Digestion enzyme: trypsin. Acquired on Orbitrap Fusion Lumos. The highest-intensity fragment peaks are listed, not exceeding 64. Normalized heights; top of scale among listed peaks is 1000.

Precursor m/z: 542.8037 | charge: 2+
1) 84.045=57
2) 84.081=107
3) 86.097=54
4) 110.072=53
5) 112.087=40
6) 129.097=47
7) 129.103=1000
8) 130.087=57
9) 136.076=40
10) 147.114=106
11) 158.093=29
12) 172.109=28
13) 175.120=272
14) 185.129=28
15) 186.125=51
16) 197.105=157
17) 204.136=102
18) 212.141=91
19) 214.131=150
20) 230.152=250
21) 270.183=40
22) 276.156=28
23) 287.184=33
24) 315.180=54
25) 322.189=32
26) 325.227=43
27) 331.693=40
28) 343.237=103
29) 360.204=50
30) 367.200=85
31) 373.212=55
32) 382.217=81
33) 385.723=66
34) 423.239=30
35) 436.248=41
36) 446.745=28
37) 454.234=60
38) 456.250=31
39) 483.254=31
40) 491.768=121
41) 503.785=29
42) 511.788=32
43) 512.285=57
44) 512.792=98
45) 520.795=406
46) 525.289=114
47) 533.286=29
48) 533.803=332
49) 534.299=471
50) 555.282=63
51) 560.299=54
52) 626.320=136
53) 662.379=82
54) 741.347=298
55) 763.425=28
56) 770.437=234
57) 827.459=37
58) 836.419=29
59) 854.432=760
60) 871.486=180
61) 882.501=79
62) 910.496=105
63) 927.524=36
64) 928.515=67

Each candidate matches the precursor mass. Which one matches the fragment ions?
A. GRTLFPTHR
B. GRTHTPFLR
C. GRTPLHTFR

Choice C, GRTPLHTFR. Matched b and y ion counts: 8 for A, 8 for B and 15 for C.

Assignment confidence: confident
Fragment matches:
- Imm-L/I, 86.097
- Imm-H, 110.072
- Imm-R-17, 112.087
- y1-17, 158.093
- y1, 175.120
- b2-17, 197.105
- b2, 214.131
- a3, 287.184
- b3, 315.180
- y2, 322.189
- b6^2+, 331.693
- b7-18^2+, 373.212
- b7^2+, 382.217
- y6^2+, 385.723
- y3, 423.239
- y7^2+, 436.248
- b8-18^2+, 446.745
- precursor-18^2+, 533.803
- precursor-17^2+, 534.299
- y4, 560.299
- b6, 662.379
- b7, 763.425
- y6, 770.437
- y7, 871.486
- a8, 882.501
- b8, 910.496